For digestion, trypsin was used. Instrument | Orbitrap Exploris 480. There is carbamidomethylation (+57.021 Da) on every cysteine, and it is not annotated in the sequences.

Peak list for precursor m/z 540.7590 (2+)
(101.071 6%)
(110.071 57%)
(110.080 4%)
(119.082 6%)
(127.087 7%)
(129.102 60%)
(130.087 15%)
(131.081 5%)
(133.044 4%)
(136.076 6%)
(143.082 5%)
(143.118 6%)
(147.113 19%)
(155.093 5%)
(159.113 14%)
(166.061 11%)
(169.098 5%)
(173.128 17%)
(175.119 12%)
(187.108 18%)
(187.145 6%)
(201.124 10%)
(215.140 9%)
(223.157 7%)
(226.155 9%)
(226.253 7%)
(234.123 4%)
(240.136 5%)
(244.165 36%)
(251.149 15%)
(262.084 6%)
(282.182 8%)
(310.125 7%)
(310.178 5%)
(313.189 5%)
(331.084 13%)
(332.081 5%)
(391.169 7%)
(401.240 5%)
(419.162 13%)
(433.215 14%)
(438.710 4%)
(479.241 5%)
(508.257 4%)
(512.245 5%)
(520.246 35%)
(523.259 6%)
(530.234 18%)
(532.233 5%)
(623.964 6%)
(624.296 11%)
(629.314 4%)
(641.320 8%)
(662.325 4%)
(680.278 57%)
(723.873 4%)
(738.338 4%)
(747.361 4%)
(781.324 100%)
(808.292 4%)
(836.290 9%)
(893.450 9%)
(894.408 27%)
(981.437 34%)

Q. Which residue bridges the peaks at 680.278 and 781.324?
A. Peak-to-peak difference 101.046; matches threonine (T), residue mass 101.048.

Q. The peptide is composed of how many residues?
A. 10 amino acid residues.

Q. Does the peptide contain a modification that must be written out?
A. No reportable modification.

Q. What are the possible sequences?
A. VSITCSGRSN
How sure: secure

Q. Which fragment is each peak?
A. 133.044 [immonium C(cam)]; 159.113 [a2]; 169.098 [b2-H2O]; 187.108 [b2]; 282.182 [b3-H2O]; 391.169 [y7++]; 401.240 [b4]; 433.215 [y4]; 438.710 [y8-H2O++]; 520.246 [y5]; 680.278 [y6]; 781.324 [y7]; 894.408 [y8]; 981.437 [y9]

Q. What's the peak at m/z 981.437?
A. At m/z 981.437 the ion is y9, which denotes the last 9 residues (SITCSGRSN), charge 1+.